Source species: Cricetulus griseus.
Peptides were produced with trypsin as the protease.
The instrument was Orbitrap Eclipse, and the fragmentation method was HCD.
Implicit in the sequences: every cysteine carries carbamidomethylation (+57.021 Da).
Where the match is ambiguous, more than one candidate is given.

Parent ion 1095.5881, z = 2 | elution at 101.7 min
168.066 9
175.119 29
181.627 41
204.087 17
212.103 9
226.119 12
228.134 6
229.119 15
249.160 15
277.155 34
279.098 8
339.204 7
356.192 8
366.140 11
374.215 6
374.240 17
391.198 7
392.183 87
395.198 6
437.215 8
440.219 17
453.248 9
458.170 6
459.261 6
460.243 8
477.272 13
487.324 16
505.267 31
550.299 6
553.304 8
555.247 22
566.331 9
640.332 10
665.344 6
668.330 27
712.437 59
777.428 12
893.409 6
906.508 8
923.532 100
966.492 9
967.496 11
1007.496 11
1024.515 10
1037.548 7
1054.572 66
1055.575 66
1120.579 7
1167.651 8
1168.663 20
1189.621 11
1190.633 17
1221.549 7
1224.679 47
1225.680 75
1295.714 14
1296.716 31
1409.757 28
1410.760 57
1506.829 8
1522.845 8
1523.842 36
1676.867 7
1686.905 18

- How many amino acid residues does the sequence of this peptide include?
  Peptide length = 19 residues.

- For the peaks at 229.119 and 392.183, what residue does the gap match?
  Spacing 163.064 -> tyrosine (Y), residue mass 163.063.

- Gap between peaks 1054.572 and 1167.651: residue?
  Delta = 113.079; match: leucine or isoleucine (L/I) (residue mass 113.084).

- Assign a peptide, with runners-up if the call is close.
  LDYLYLNAGIMPNPQLNIK (confidence 0.99)

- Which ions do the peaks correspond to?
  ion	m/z
int PN	212.10
int PQ	226.12
int LN	228.13
b2	229.12
int YL-CO	249.16
int YL	277.16
int DY	279.10
int PQL	339.20
int QLN	356.19
y3	374.24
int YLN	391.20
b3	392.18
int PNPQ	437.22
int YLY	440.22
int NPQL	453.25
a4	477.27
y4	487.32
b4	505.27
int PNPQL	550.30
int YLYL	553.30
int DYLY	555.25
int PQLNI	566.33
a5	640.33
b5	668.33
y6	712.44
y8-NH3	906.51
y8	923.53
b8	966.49
y9-NH3	1037.55
y9	1054.57
y9+i	1055.58
y10	1167.65
y11	1224.68
y12	1295.71
y13	1409.76
y14	1522.85

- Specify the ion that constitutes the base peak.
  m/z 923.532 is assigned as y8, that is, the last 8 residues (PNPQLNIK), charge 1+.

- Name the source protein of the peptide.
  3-keto-steroid reductase/17-beta-hydroxysteroid dehydrogenase 7 (Hsd17b7, A0A8C2M2F1), residues 84 to 102.

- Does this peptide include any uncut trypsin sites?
  None present.